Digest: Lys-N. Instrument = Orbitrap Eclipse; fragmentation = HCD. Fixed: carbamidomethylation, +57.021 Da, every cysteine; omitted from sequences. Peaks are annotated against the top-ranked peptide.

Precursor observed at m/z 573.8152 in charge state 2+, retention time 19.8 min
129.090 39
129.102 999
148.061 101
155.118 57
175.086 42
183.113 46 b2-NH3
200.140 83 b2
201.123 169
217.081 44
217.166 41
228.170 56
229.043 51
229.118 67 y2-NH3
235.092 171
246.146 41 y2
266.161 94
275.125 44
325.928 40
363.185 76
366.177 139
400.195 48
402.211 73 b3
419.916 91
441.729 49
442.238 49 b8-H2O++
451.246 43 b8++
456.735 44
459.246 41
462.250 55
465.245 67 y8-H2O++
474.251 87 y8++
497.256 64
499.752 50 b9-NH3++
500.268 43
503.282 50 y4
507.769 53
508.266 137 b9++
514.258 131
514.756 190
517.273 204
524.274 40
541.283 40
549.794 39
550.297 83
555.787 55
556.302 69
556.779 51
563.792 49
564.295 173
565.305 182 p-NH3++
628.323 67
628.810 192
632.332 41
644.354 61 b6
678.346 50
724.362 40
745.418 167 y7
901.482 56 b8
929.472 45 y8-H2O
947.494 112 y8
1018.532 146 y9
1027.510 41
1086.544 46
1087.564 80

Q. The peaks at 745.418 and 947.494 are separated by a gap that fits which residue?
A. Peak-to-peak difference 202.076; matches tryptophan (W) with oxidation, residue mass 202.074.

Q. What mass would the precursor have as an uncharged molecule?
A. Result 1145.616 Da; calc: (m/z − 1.00728) × 2.

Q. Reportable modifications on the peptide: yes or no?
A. Modified: yes (oxidation on W3).

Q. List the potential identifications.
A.
1. KAW(+15.99)GGKKENL - 0.90

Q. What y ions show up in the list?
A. y2, y4, y7, y8 and y9.

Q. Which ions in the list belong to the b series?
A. b2, b3, b6, b8 and b9.

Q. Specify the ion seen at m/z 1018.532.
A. m/z 1018.532 represents y9, namely the last 9 residues (AWGGKKENL), charge 1+.